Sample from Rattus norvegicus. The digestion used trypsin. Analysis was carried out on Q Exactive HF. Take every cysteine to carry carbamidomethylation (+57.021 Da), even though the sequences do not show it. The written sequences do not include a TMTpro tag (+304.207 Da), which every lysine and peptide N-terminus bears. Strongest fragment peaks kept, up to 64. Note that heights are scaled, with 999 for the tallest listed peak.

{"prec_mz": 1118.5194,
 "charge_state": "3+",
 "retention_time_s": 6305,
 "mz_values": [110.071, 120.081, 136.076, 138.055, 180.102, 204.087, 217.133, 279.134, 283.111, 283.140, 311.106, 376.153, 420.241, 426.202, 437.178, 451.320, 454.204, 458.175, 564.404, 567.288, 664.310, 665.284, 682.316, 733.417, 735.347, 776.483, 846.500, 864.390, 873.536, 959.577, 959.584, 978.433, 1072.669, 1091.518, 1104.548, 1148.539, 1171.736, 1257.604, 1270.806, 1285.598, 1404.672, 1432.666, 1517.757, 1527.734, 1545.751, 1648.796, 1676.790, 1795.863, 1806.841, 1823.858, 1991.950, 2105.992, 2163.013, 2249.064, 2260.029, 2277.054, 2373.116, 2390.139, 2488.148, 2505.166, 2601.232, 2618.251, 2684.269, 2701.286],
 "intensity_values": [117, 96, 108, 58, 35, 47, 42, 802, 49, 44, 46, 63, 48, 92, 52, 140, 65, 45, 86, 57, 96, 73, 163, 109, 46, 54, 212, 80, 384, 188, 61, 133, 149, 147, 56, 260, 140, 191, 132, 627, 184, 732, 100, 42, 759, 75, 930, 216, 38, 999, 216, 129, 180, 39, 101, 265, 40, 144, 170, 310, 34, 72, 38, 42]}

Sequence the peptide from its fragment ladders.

The precursor at m/z 1118.5194, charge 3+, has a neutral mass of 3352.536 Da.

b series (read from the N-terminus; start 1.007, a proton):
b1 420.241: +419.234 = D with the terminal +304.21
b3 664.310: +244.069 = possibly D + E, or M(+15.99) + P (order not shown)
b4 735.347: +71.037 = A
b5 864.390: +129.043 = E
b6 978.433: +114.043 = N
b7 1091.518: +113.085 = L/I
b8 1148.539: +57.021 = G
b9 1285.598: +137.059 = H
b10 1432.666: +147.068 = F
b11 1545.751: +113.085 = L/I
b12 1676.790: +131.039 = M
b13 1823.858: +147.068 = F
b15 1991.950: +168.092 = possibly A + P (order not shown)
b16 2105.992: +114.042 = N
b17 2163.013: +57.021 = G
b18 2277.054: +114.041 = N
b19 2390.139: +113.085 = L/I
b20 2505.166: +115.027 = D
b21 2618.251: +113.085 = L/I
Subtract the last b ion from the whole peptide (MH+, less water): 717.28 = a stretch of undetermined residues

From these steps alone: D(244.069 Da)AENLGHFLMF(168.092 Da)NGNLDL(717.28 Da). Read L as L or I.

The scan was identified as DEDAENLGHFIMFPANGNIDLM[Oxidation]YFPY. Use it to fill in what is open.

244.069 = ED (calculated 244.070)
168.092 = PA (calculated 168.090)
717.28 = M[Oxidation]YFPY (calculated 717.283)
The peptide's calculated mass is 3352.538 Da.

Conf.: 99%
Fragment ions:
ion	m/z
Imm-H	110.07
Imm-F	120.08
Imm-Y	136.08
y2	279.13
internal M[Oxidation]Y-CO	283.11
internal PAN	283.14
internal M[Oxidation]Y	311.11
internal DLM[Oxidation]	376.15
b1	420.24
y3	426.20
internal PANGN	454.20
internal M[Oxidation]YF	458.18
internal PANGNI	567.29
b3	664.31
b4	735.35
b5	864.39
b6	978.43
b7	1091.52
b8	1148.54
a9	1257.60
b9	1285.60
a10	1404.67
b10	1432.67
a11	1517.76
b11-H2O	1527.73
b11	1545.75
a12	1648.80
b12	1676.79
a13	1795.86
b13-NH3	1806.84
b13	1823.86
b15	1991.95
b16	2105.99
b17	2163.01
a18	2249.06
b18-NH3	2260.03
b18	2277.05
b19-NH3	2373.12
b19	2390.14
b20-NH3	2488.15
b20	2505.17
b21-NH3	2601.23
b21	2618.25
b22-CH4SO	2701.29